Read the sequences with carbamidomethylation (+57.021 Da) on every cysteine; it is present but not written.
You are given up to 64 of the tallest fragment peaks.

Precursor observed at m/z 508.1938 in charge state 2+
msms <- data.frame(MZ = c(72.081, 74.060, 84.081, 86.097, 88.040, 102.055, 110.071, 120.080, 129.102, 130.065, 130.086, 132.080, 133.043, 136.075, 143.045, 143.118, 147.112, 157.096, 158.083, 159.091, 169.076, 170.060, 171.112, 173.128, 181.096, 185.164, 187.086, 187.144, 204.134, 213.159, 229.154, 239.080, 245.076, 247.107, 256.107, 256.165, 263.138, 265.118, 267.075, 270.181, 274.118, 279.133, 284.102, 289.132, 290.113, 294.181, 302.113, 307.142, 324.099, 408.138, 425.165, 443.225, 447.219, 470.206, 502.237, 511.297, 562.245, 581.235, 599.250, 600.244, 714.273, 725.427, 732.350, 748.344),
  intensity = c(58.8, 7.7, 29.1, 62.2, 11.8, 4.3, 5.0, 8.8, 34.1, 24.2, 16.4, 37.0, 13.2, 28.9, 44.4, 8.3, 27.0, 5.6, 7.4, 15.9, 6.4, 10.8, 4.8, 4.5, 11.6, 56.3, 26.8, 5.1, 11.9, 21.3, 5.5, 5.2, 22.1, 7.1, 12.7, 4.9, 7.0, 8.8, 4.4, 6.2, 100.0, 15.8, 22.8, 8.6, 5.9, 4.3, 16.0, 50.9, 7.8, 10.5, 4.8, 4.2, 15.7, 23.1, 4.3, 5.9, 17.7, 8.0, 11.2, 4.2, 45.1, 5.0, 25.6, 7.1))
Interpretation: DWDEYCK
How sure: 99%
Precursor error: -2.2 ppm
Explained intensity: 43%
Source protein: Delta(24(24(1)))-sterol reductase ERG4 (ERG4, P25340)
Residues: 456-462
Protein's organism: Saccharomyces cerevisiae
Neutral mass: 1014.373 Da
Peaks accounted for: a2 274.118, y2 307.142, y5 714.273, y1-H2O 129.102, imm. K-NH3 84.081, imm. Y 136.075, y1 147.112, y3 470.206, b2-H2O 284.102, y1-NH3 130.086, b2 302.113, imm. W 159.091, imm. C(cam) 133.043, a1 88.040, y4 599.250, DEY internal 408.138, y2-H2O 289.132, y4-H2O 581.235, y2-NH3 290.113, imm. E 102.055

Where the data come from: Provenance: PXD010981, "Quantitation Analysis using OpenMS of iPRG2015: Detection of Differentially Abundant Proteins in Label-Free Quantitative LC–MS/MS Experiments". Organism: Saccharomyces cerevisiae. The sample: strain: S288c (ATCC 204508); material: tryptic digest of whole cells with spiked-in protein digests; spike-in mixture: sample 1. The digesting enzyme was trypsin. Fragmentation by HCD; spectra measured on Q Exactive.